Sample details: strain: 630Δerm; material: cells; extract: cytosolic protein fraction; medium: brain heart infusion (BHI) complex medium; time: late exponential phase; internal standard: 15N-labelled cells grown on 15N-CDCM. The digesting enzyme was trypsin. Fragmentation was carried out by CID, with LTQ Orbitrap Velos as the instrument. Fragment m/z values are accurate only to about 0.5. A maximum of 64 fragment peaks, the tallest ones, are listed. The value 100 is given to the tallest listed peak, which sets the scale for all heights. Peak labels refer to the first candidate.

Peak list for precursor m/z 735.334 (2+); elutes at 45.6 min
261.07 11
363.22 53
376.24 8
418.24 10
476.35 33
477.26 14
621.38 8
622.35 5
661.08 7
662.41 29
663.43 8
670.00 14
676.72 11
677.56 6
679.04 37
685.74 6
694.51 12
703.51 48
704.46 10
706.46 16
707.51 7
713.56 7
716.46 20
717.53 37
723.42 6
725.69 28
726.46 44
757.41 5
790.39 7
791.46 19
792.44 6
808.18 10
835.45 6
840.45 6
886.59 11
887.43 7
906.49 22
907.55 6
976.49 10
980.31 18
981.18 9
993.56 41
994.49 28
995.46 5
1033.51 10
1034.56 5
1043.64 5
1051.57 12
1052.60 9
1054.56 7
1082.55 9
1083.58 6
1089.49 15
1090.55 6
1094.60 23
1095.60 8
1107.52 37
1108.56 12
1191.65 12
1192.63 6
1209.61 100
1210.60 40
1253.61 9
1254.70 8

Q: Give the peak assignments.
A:
363.22,y3
476.35,y4
662.41,y5
791.46,y6
906.49,y7
993.56,y8
1094.60,y9
1209.61,y10
679.04,y11 2+
261.07,b2
376.24,b3
477.26,b4
1107.52,b9
1191.65,y10-H2O
670.00,y11-H2O 2+
790.39,b7-H2O
1089.49,b9-H2O
976.49,y8-NH3 or b8-H2O
726.46,prec-H2O 2+
663.43,y5 isotope
792.44,y6 isotope
907.55,y7 isotope
1090.55,b9-H2O isotope
1095.60,y9 isotope
1108.56,b9 isotope
1210.60,y10 isotope

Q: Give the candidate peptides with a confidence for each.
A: IM(+15.99)DTSDEWISTR
Assignment confidence: very high

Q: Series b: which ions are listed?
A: b2, b3, b4 and b9.